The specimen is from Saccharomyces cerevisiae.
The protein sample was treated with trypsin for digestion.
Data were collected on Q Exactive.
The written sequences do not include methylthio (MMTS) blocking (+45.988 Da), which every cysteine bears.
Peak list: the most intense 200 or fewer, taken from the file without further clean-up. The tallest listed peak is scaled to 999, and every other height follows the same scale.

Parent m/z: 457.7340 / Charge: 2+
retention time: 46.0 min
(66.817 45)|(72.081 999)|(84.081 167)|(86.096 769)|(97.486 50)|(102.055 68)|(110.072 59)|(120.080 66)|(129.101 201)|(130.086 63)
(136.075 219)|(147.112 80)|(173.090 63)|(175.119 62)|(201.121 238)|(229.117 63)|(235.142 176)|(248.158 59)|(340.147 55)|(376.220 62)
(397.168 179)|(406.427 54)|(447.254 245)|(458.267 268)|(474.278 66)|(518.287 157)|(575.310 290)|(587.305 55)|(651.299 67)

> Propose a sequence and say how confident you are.
[-17.0265]-QDLGAAGATK 0.99

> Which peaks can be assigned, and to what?
84.081 is immonium K-NH3, 86.096 is immonium L/I, 129.101 is y1-H2O+, 130.086 is y1-NH3+, 147.112 is y1+, 173.090 is AT internal, 201.121 is DL-CO internal, 229.117 is DL internal, 248.158 is y2+, 340.147 is b3+, 376.220 is y4+, 397.168 is b4+, 447.254 is y5+, 518.287 is y6+, 575.310 is y7+